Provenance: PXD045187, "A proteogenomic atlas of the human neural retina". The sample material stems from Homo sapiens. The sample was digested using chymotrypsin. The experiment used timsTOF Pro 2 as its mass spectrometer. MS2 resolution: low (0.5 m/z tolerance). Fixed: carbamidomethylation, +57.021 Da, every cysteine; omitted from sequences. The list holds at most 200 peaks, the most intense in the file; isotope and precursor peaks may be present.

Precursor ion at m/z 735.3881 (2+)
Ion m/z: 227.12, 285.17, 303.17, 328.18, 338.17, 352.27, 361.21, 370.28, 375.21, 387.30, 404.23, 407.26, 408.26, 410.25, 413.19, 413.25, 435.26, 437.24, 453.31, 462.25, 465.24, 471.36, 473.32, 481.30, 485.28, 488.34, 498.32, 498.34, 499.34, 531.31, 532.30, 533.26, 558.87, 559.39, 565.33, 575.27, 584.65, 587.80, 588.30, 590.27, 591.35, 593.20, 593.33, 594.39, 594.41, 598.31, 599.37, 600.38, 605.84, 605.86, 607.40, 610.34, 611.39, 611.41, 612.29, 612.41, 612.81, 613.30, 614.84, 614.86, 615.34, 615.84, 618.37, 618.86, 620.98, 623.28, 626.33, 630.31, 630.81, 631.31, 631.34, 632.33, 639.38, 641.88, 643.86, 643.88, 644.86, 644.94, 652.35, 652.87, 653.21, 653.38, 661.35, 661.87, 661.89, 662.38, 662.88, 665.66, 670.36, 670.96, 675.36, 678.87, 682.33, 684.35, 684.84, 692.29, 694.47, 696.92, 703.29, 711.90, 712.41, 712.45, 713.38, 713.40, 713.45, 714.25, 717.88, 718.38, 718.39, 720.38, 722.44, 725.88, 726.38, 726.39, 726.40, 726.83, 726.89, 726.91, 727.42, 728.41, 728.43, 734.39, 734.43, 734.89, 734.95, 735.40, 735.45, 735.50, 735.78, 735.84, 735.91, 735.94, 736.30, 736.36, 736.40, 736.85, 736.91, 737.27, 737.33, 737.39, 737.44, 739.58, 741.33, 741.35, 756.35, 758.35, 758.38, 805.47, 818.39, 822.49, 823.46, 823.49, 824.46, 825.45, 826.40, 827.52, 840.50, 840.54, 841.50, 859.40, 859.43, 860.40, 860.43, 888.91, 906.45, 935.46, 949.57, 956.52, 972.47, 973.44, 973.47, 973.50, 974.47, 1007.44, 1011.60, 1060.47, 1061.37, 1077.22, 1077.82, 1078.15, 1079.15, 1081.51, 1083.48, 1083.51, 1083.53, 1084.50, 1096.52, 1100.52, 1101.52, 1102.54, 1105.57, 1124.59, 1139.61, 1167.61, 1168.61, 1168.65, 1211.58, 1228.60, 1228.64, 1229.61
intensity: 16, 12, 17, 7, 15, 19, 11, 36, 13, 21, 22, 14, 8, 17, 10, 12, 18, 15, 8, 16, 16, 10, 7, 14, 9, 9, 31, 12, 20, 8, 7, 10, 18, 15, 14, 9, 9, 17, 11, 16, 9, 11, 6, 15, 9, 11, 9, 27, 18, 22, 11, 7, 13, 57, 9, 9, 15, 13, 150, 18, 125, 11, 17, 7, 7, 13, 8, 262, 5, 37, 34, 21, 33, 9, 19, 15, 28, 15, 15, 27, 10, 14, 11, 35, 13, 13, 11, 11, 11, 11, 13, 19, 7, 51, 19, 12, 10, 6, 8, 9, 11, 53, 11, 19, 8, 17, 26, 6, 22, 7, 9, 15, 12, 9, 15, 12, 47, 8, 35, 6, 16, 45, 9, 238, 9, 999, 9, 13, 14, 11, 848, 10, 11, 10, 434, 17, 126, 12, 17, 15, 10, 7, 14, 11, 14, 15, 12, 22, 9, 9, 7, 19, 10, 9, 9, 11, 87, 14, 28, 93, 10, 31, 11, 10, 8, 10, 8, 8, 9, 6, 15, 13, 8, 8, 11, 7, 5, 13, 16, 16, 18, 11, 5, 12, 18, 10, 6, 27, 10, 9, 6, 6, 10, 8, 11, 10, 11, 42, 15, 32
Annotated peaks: 303.17: y2 +HF | 404.23: y3 +T | 533.26: y4 +E | 630.31: y5 +P | 758.35: y6 +Q | 859.40: y7 +T | 972.47: y8 +L | 1100.52: y9 +Q | 1228.60: y10 +K | 614.84: y10++ | 370.28: b3 +LQK | 498.32: b4 +Q | 611.41: b5 +L | 712.45: b6 +T | 840.50: b7 +Q | 1167.61: b10 +PET | 652.87: b11++ +H | 605.86: y10-H2O++ | 352.27: b3-H2O | 481.30: b4-NH3 | 594.39: b5-NH3 | 694.47: b6-H2O | 822.49: b7-H2O | 823.49: b7-NH3 | 612.29: b5 isotope | 713.38: b6 isotope | 824.46: b7-NH3 isotope | 973.44: y8 isotope | 1101.52: y9 isotope
Peptide matches: {"LQKQLTQPETHF": "near certain, 99%"}
Modifications: none | Chemical formula: C66H104N18O20 | Monoisotopic mass: 1468.7674 Da | Error: -3.9 ppm | Matched intensity: 18% | Protein: Drebrin-like protein (DBNL, Q9UJU6) | Residues: 286-297 | Organism: Homo sapiens | Measured neutral mass: 1468.762 Da | Residues whose order the peaks leave open: L1-Q2